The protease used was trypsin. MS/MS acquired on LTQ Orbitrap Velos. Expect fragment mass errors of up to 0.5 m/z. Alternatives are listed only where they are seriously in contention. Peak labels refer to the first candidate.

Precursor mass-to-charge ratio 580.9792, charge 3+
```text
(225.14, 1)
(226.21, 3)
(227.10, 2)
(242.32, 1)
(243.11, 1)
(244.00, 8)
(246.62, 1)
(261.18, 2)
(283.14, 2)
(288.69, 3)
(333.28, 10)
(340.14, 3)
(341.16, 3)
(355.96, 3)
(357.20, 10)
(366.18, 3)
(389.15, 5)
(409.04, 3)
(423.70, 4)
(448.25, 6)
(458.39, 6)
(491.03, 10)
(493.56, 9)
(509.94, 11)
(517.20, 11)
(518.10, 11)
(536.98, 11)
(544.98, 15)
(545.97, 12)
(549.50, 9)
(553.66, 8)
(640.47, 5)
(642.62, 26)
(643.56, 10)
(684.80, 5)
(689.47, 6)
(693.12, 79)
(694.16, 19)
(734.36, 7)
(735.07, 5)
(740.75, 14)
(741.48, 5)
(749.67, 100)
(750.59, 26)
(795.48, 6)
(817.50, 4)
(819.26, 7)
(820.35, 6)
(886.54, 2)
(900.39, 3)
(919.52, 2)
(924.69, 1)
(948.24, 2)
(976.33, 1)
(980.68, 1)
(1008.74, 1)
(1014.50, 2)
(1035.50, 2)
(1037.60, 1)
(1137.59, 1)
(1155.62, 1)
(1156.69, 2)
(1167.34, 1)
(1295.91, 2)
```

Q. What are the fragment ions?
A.
| m/z | ion |
|---|---|
| 333.28 | y3 |
| 448.25 | y4 |
| 288.69 | y5^2+ |
| 689.47 | y6 |
| 817.50 | y7 |
| 1155.62 | y10 |
| 642.62 | y11^2+ |
| 693.12 | y12^2+ |
| 749.67 | y13^2+ |
| 244.00 | b2 |
| 357.20 | b3 |
| 458.39 | b4 |
| 740.75 | y13-H2O^2+ |
| 226.21 | b2-H2O |
| 340.14 | b3-NH3 |
| 518.10 | b9-H2O^2+ |

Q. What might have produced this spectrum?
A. NELTKPLQQLQDSAR
ID confidence: very high, 99%